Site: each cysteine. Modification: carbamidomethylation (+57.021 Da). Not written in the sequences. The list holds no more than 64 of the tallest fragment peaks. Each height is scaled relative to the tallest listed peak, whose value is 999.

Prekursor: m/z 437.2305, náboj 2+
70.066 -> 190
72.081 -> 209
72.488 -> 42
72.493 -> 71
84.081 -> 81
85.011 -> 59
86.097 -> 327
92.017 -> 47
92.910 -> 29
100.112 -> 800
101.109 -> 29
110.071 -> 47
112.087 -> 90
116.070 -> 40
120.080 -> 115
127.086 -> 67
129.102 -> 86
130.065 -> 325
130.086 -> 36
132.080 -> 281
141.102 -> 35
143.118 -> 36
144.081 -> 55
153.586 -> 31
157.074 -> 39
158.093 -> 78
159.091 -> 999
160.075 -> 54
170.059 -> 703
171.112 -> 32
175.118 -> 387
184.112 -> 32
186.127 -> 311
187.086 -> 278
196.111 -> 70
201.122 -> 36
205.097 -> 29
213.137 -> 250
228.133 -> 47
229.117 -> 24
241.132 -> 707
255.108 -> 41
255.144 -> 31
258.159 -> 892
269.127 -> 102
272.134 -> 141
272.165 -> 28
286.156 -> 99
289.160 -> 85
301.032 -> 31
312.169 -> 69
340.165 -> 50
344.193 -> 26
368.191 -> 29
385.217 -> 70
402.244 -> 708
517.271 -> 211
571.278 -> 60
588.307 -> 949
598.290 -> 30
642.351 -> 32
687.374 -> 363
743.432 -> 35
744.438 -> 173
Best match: WVADLNR (99%)
Modifications: none
Precursor mass error: -4.6 ppm
Bonds covered: 6 of 6
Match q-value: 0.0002
Protein: 1,4-alpha-glucan branching enzyme GlgB (glgB, A0A0K2GH17)
Observed mass: 872.446 Da
Marked peaks:
y1	175.12
y2	289.16
y3	402.24
y4	517.27
y5	588.31
y6	687.37
y6++	344.19
b2	286.16
y1-NH3	158.09
y2-NH3	272.13
y3-NH3	385.22
y5-NH3	571.28
a2	258.16
int. VA-CO	143.12
int. VA	171.11
int. DL-CO	201.12
int. LN	228.13
int. DL	229.12
imm V	72.08
imm L/I	86.10
imm R-NH3	112.09
imm W	159.09

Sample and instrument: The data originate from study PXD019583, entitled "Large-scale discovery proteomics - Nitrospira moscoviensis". Source organism: Nitrospira moscoviensis. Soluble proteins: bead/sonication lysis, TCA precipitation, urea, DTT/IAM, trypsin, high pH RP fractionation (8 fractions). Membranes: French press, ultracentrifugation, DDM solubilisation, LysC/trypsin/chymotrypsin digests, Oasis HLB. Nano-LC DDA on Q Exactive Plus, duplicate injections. Conditions of this sample: run type: fraction series; strain: M-1; genome: NZ_CP011801.1; material: cells; medium: NOB mineral salts medium with nitrite; setting: membrane bioreactor, steady state; extract: soluble protein fraction, high pH reversed-phase fractionated; fraction: high pH fraction 5. Digest: trypsin.